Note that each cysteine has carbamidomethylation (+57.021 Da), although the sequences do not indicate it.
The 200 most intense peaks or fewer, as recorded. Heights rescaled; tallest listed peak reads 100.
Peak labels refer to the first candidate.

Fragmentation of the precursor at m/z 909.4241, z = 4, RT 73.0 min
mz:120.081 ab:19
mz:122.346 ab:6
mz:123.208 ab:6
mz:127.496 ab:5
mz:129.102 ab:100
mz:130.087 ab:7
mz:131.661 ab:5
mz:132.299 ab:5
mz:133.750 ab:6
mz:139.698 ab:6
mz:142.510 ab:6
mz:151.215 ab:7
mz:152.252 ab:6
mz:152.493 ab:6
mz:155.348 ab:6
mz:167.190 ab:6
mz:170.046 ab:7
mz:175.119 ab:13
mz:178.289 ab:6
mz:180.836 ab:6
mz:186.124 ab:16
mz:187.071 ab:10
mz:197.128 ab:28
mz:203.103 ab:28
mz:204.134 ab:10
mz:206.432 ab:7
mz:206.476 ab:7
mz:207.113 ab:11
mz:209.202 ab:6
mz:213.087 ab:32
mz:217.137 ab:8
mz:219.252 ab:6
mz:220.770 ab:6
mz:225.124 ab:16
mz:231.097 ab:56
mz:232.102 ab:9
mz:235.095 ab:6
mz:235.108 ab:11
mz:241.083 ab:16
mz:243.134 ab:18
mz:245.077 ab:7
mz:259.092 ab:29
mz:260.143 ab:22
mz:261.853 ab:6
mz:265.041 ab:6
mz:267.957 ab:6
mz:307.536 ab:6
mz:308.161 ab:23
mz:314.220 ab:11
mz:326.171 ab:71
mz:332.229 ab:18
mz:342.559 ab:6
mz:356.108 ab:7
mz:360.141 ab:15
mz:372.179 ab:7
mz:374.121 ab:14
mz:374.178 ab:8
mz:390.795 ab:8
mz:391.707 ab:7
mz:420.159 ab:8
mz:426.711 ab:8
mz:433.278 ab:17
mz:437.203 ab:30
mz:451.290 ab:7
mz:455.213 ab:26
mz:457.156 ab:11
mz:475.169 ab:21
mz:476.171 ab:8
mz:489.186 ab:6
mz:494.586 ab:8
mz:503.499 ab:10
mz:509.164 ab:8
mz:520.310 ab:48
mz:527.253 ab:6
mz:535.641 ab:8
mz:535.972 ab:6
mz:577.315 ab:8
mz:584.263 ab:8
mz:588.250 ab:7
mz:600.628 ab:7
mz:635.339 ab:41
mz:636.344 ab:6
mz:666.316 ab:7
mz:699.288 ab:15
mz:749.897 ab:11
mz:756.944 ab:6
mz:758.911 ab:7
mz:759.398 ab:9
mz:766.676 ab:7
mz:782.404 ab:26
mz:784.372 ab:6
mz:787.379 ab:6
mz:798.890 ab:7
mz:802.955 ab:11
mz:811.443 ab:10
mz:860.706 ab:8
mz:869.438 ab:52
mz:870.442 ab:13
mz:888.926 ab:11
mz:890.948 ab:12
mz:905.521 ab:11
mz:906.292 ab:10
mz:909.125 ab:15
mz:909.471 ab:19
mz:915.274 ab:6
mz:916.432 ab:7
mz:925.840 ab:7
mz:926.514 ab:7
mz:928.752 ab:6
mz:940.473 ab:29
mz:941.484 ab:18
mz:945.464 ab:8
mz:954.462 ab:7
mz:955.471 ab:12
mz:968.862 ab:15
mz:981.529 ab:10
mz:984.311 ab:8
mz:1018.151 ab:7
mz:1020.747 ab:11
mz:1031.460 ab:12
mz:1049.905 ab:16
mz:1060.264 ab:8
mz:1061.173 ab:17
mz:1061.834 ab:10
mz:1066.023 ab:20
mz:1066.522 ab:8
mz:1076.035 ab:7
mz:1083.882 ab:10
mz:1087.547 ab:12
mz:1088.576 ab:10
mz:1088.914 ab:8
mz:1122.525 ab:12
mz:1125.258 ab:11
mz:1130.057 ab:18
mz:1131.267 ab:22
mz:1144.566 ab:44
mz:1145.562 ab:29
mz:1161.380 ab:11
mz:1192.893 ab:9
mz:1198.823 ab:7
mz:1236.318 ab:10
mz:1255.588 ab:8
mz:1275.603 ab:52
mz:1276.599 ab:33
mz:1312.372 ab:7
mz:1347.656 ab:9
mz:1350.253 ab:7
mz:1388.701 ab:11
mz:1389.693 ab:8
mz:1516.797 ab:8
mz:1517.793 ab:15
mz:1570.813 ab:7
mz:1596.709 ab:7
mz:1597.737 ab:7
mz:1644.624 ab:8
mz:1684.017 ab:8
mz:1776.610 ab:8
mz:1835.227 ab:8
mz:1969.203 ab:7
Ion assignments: 120.08 = imm(F) | 129.10 = y1-18 | 130.09 = y1-17 | 186.12 = y2-18 | 187.07 = int(EG) | 197.13 = a2 | 203.10 = int(TE-28) | 204.13 = y2 | 207.11 = b2-18 | 213.09 = int(TE-18) | 225.12 = b2 | 231.10 = int(TE) | 232.10 = int(TE)+i | 235.11 = int(SF) | 241.08 = int(EE-18) | 243.13 = int(LE) | 245.08 = int(ED) | 259.09 = int(EE) | 260.14 = int(MK) | 308.16 = b3-18 | 314.22 = y3-18 | 326.17 = b3 | 332.23 = y3 | 356.11 = int(EED-18) | 360.14 = int(TEE) | 372.18 = int(EEI) | 374.12 = int(EED) | 374.18 = int(IEM) | 391.71 = y7(2+) | 426.71 = y8-17(2+) | 433.28 = y4 | 437.20 = b4-18 | 455.21 = b4 | 475.17 = int(TEED) | 476.17 = int(TEED)+i | 489.19 = int(TEEE) | 520.31 = y5 | 584.26 = b5 | 635.34 = y6 | 636.34 = y6+i | 699.29 = b6 | 749.90 = y14-18(2+) | 782.40 = y7 | 787.38 = b20(3+) | 869.44 = y8 | 870.44 = y8+i | 940.47 = y9 | 941.48 = y9+i | 945.46 = y17-18(2+) | 954.46 = y17(2+) | 1087.55 = y10 | 1144.57 = y11 | 1145.56 = y11+i | 1275.60 = y12 | 1276.60 = y12+i | 1347.66 = y24(2+) | 1388.70 = y13 | 1389.69 = y13+i | 1516.80 = y14 | 1596.71 = b14-18
Candidate peptides:
  [Gln->pyro-Glu]-QITEEDLEGKTEEEIEMMKLMGFASFDSTKGK: 99%
PTMs: cyclisation to pyroglutamate on the N-terminus
Calculated mass: 3633.6776 Da
Intensity explained: 59%
From protein: U4/U6.U5 small nuclear ribonucleoprotein 27 kDa protein (SNRNP27, Q8WVK2)
Protein positions: 87-118
Taxon: Homo sapiens
Residues the ladder does not order: Q1-I2, L7-E8, G9-I15, E16-M18, G31-K32

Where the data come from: The specimen is from Homo sapiens. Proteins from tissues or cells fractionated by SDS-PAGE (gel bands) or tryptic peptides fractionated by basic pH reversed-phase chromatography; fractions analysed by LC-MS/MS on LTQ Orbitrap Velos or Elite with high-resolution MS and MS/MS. Sample conditions: clinical group: histologically normal; time: fetal; material: ovary; extract: basic reversed-phase peptide fractionation; method: basic reversed-phase fractionation, LTQ Orbitrap Elite; fraction: 23. Digestion was done with trypsin. The spectra were recorded with HCD fragmentation.